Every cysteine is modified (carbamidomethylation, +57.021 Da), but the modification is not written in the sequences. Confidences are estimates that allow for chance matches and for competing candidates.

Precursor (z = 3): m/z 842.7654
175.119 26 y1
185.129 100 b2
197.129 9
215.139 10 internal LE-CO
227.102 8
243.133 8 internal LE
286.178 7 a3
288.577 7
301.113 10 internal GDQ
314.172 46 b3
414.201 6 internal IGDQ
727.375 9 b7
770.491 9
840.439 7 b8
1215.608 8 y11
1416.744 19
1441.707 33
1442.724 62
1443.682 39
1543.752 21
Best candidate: ALEIGDQLAVTAEGGFLNYSSSKR - probable
Mods: none; Chemical formula: C110H176N30O38; Theoretical neutral mass: 2525.2762 Da; Mass error: -0.7 ppm; Intensity explained: 53%; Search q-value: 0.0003; Order not shown by the fragments: A1-L2, I4-Q7, A9-E13, G14-K23

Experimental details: Sample origin: Microbacterium sp. Conditions of this sample: strain: HG3. Protein digestion was performed with trypsin. MS instrument: Q Exactive HF.